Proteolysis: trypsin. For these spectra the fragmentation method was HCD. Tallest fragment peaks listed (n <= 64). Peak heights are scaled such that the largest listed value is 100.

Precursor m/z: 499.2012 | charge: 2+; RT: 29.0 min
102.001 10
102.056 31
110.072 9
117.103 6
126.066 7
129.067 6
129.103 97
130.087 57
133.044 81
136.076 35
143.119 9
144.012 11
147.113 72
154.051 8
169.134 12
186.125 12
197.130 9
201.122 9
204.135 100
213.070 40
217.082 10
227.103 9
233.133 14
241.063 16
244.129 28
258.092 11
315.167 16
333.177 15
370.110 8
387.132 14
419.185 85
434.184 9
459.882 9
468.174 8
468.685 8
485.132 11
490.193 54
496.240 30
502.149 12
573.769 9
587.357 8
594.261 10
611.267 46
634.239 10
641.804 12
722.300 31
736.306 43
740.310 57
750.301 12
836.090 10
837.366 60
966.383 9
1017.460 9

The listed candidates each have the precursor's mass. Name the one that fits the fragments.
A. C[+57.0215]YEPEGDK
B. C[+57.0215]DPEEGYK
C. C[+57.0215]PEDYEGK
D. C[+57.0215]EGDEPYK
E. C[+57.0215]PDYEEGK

C; C[+57.0215]PEDYEGK. The b and y ion matches total 3 for A, 4 for B, 10 for C, 3 for D and 7 for E.

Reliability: confident
Identified fragments: {"102.056": "imm(E)", "129.103": "y1-H2O+", "130.087": "y1-NH3+", "133.044": "a1+", "136.076": "imm(Y)", "147.113": "y1+", "186.125": "y2-H2O+", "204.135": "y2+", "227.103": "int PE", "258.092": "b2+", "315.167": "y3-H2O+", "333.177": "y3+", "387.132": "b3+", "419.185": "y7++", "490.193": "p-H2O++", "496.240": "y4+", "611.267": "y5+", "634.239": "int PEDYE", "722.300": "y6-H2O+", "740.310": "y6+", "837.366": "y7+"}